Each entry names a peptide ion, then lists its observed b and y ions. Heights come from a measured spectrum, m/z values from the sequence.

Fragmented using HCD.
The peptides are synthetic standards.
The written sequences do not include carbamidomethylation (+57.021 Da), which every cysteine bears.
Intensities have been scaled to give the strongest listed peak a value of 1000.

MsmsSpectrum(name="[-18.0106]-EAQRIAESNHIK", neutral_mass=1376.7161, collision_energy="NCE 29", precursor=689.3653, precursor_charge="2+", masses=np.array([559.77, 616.31, 981.47, 1118.53, 260.20, 780.40, 397.26, 598.33, 147.11, 651.36, 798.41, 867.43, 467.24, 580.32, 727.37, 1231.62, 311.14, 511.30, 911.49]), heights=np.array([1000, 360, 350, 160, 130, 100, 70, 70, 50, 40, 30, 30, 20, 20, 20, 20, 10, 10, 10]), ann=["b10(2+)", "b11(2+)", "b9", "b10", "y2", "b7", "y3", "y5", "y1", "b6", "y7", "b8", "b4", "b5", "y6", "b11", "b3", "y4", "y8"])

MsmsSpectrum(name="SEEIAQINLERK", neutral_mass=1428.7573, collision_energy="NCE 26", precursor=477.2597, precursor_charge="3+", masses=np.array([607.35, 486.29, 217.08, 542.83, 659.38, 346.12, 772.47, 671.87, 450.77, 971.56, 545.34, 900.53, 303.21, 386.74, 432.26, 459.21, 330.20, 530.25, 658.30]), heights=np.array([1000, 400, 360, 340, 120, 110, 90, 80, 70, 70, 40, 40, 30, 30, 20, 20, 10, 10, 10]), ann=["y10(2+)", "y8(2+)", "b2", "y9(2+)", "y5", "b3", "y6", "y11(2+)", "y7(2+)", "y8", "y4", "y7", "y2", "y6(2+)", "y3", "b4", "y5(2+)", "b5", "b6"])

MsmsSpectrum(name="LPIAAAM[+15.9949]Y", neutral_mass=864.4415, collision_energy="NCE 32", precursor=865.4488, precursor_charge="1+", masses=np.array([395.27, 211.14, 466.30, 537.34, 329.12, 324.23, 400.15, 542.23, 684.37, 752.36, 471.19]), heights=np.array([1000, 851, 793, 678, 529, 368, 264, 230, 184, 172, 138]), ann=["b4", "b2", "b5", "b6", "y2", "b3", "y3", "y5", "b7", "y7", "y4"])

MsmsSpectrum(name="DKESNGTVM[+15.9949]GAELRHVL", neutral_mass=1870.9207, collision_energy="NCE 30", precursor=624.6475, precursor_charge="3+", masses=np.array([894.52, 814.91, 821.39, 750.39, 244.13, 521.28, 766.46, 132.10, 373.17, 1041.55, 831.38, 637.41, 649.85, 732.32, 231.17, 447.76, 570.81, 706.87, 752.86, 837.49, 368.23, 524.33, 319.21, 419.25, 574.25]), heights=np.array([1000, 938, 938, 812, 625, 562, 562, 500, 500, 500, 375, 312, 312, 312, 250, 250, 250, 250, 250, 250, 188, 188, 125, 125, 62]), ann=["y8", "y15(2+)", "b15(2+)", "y14(2+)", "b2", "y9(2+)", "y6", "y1", "b3", "y9", "b8", "y5", "y12(2+)", "b7", "y2", "y8(2+)", "y10(2+)", "y13(2+)", "b14(2+)", "y7", "y3", "y4", "y5(2+)", "y7(2+)", "b5"])

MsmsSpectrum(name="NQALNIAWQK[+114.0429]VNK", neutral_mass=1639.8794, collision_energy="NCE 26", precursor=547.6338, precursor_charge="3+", masses=np.array([916.50, 699.90, 730.42, 664.38, 987.54, 243.11, 602.36, 654.36, 607.84, 458.75, 261.16, 725.39, 147.11, 763.93, 314.15, 360.22, 494.27, 427.23, 1100.62, 550.81, 641.34, 365.71]), heights=np.array([1000, 830, 510, 490, 490, 430, 400, 360, 320, 300, 270, 240, 230, 170, 150, 150, 120, 90, 80, 70, 60, 50]), ann=["y6", "y11(2+)", "y5", "y10(2+)", "y7", "b2", "y4", "b6", "y9(2+)", "y6(2+)", "y2", "b7", "y1", "y12(2+)", "b3", "y3", "y7(2+)", "b4", "y8", "y8(2+)", "b10(2+)", "y5(2+)"])

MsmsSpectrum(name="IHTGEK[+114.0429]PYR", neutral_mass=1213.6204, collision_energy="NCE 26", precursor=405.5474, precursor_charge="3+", masses=np.array([435.24, 251.15, 218.12, 538.26, 175.12, 338.18, 551.28, 339.19, 352.20, 390.70, 482.75, 677.37, 780.40, 806.42, 403.71, 409.22, 863.44]), heights=np.array([1000, 220, 210, 120, 90, 80, 80, 70, 60, 50, 40, 20, 20, 20, 10, 10, 10]), ann=["y3", "b2", "y3(2+)", "b5", "y1", "y2", "y8(2+)", "y4(2+)", "b3", "b6(2+)", "y7(2+)", "y4", "b6", "y5", "y5(2+)", "b4", "y6"])

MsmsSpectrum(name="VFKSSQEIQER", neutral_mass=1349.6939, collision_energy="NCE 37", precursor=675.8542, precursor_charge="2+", masses=np.array([976.47, 889.44, 1104.56, 175.12, 545.30, 552.79, 674.35, 802.41, 432.22, 462.27, 304.16, 626.32, 1251.63, 247.14]), heights=np.array([1000, 380, 310, 160, 130, 130, 110, 110, 60, 40, 30, 30, 30, 20]), ann=["y8", "y7", "y9", "y1", "y4", "y9(2+)", "y5", "y6", "y3", "b4", "y2", "y10(2+)", "y10", "b2"])

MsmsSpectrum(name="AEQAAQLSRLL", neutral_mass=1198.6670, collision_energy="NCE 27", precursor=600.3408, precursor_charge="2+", masses=np.array([800.50, 729.46, 488.32, 871.54, 329.15, 601.40, 400.18, 201.09, 500.30, 478.25, 471.22, 999.59, 401.29, 955.50, 245.19, 599.28, 712.36, 534.79, 1068.58, 132.10, 799.39, 564.82, 365.23, 400.75]), heights=np.array([1000, 900, 870, 850, 740, 740, 510, 480, 440, 400, 360, 290, 270, 240, 200, 140, 100, 90, 50, 40, 40, 30, 20, 20]), ann=["y7", "y6", "y4", "y8", "b3", "y5", "b4", "b2", "y9(2+)", "b9(2+)", "b5", "y9", "y3", "b9", "y2", "b6", "b7", "b10(2+)", "b10", "y1", "b8", "y10(2+)", "y6(2+)", "y7(2+)"])

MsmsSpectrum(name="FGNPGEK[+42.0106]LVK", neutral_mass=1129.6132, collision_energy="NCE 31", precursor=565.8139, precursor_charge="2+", masses=np.array([812.49, 406.75, 205.10, 319.14, 715.43, 983.55, 147.11, 529.37, 926.53, 463.77, 658.41, 246.18, 359.27, 885.45]), heights=np.array([1000, 660, 250, 230, 180, 160, 120, 70, 70, 60, 60, 50, 40, 10]), ann=["y7", "y7(2+)", "b2", "b3", "y6", "y9", "y1", "y4", "y8", "y8(2+)", "y5", "y2", "y3", "b8"])

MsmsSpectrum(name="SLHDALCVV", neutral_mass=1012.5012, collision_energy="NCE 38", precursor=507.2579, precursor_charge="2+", masses=np.array([524.25, 637.33, 453.21, 118.09, 338.18, 797.36, 217.15, 399.18, 201.12, 319.17, 262.63]), heights=np.array([1000, 580, 430, 360, 230, 160, 150, 40, 20, 20, 10]), ann=["b5", "b6", "b4", "y1", "b3", "b7", "y2", "b7(2+)", "b2", "b6(2+)", "b5(2+)"])

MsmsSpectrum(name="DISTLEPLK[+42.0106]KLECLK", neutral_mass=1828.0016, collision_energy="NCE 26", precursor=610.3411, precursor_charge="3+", masses=np.array([800.95, 585.85, 757.44, 706.91, 229.12, 650.37, 1170.69, 316.15, 790.45, 420.23, 549.27, 662.35, 960.55]), heights=np.array([1000, 190, 140, 130, 120, 80, 70, 20, 20, 10, 10, 10, 10]), ann=["y13(2+)", "y9(2+)", "y12(2+)", "y11(2+)", "b2", "y10(2+)", "y9", "b3", "y6", "y3", "y4", "y5", "y7"])